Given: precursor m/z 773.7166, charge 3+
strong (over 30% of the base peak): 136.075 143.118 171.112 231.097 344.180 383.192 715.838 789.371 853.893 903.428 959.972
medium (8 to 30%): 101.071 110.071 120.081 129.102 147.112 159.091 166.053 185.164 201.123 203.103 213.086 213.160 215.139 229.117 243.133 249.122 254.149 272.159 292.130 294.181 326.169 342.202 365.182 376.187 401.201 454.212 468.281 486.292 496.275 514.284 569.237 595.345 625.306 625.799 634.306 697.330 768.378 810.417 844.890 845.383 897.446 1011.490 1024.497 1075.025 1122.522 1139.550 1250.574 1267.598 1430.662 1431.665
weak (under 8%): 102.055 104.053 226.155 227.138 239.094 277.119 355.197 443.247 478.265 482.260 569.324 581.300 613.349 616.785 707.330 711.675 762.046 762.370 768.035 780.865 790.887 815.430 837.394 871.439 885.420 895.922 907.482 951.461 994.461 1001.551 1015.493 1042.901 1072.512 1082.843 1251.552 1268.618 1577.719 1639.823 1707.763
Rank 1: GLTELVEFYQQNSLKDC(+57.02)FK - 99%
Modified residues: carbamidomethylation on C17; Elemental formula: C104H159N25O33S; Calculated monoisotopic mass: 2318.1253 Da; Error: +1.2 ppm; Protein: Proto-oncogene vav (VAV1, P15498); Protein's organism: Homo sapiens; Measured neutral mass: 2318.128 Da; Order not shown by the fragments: G1-L2
Fragment matches: y1 147.112, y2 294.181, y3 454.212, y4 569.237, y5 697.330, y6 810.417, y7 897.446, y8 1011.490, y9 1139.550, y10 1267.598, y10++ 634.306, y11 1430.662, y11++ 715.838, y12 1577.719, y12++ 789.371, y13++ 853.893, y14++ 903.428, y15++ 959.972, y16++ 1024.497, y17++ 1075.025, b2 171.112, b3 272.159, b4 401.201, b5 514.284, b6 613.349, y1-H2O 129.102, y8-NH3 994.461, y9-NH3 1122.522, y10-NH3 1250.574, y10-H2O++ 625.306, y10-NH3++ 625.799, y11-NH3++ 707.330, y12-NH3++ 780.865, y13-H2O++ 844.890, y13-NH3++ 845.383, y15-NH3++ 951.461, y16-H2O++ 1015.493, b3-H2O 254.149, b4-H2O 383.192, b5-H2O 496.275, b6-H2O 595.345, a2 143.118, a5 486.292, parent-NH3+++ 768.035, LV-CO internal 185.164, SL internal 201.123, TE-CO internal 203.103, TE-H2O internal 213.086, LV internal 213.160, LT internal 215.139, VE internal 229.117, TE internal 231.097, EL internal 243.133, EF-CO internal 249.122, EF internal 277.119, YQ internal 292.130, LTE-H2O internal 326.169, ELV internal 342.202, LTE internal 344.180, VEF internal 376.187, TELV internal 443.247, immonium Q 101.071, immonium E 102.055, immonium F 120.081, immonium Y 136.075, y11 13C 1431.665

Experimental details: Species: Homo sapiens. This is a methods study that refines preparation of the anti-K-GG (di-glycine remnant) antibody for routine enrichment and quantification of ubiquitination sites. Triple-SILAC Jurkat cells were left untreated or treated with the proteasome inhibitor MG132 or the deubiquitinase inhibitor PR-619, K-GG enriched and fractionated by basic reversed-phase chromatography. Separate runs titrate the protein input amount and the amount of crosslinked antibody. Sample conditions: extract: K-GG peptide immunoprecipitation; dose: 5 mg protein input. Proteolytic enzyme: trypsin. Dissociation method: HCD.